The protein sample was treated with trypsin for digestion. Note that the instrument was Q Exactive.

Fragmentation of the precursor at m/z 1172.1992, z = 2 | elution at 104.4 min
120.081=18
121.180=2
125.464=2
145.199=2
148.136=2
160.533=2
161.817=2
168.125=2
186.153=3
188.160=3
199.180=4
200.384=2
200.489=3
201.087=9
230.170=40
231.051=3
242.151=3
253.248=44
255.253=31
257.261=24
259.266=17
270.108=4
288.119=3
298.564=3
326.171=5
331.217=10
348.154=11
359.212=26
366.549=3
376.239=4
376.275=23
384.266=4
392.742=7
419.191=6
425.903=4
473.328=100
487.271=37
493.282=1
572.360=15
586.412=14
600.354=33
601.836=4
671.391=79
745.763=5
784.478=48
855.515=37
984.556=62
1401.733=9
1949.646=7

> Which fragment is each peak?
[(120.08, "Imm-F"), (201.09, "int AE"), (230.17, "cleaved tag"), (242.15, "int QL"), (270.11, "int AES-H2O"), (288.12, "int AES"), (331.22, "a1"), (348.15, "int AEF"), (359.21, "b1"), (376.28, "y1"), (419.19, "int AEFA"), (473.33, "y2"), (487.27, "b2"), (572.36, "a3"), (586.41, "y3"), (600.35, "b3"), (671.39, "b4"), (784.48, "b5"), (855.52, "b6"), (984.56, "b7")]

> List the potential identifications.
(tmt)-EQLAIAEFAESLLIIPK(tmt)
Probability correct: 99%

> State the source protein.
T-complex protein 1 subunit alpha (KIW84_071694, A0A9D4VIY4, Pisum sativum), residues 437 to 453; the same sequence is also encoded elsewhere (other genes: 2).

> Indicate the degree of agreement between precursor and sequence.
Calculated m/z 1172.2006 implies an error of -1.2 ppm.

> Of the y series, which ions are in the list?
y1, y2 and y3.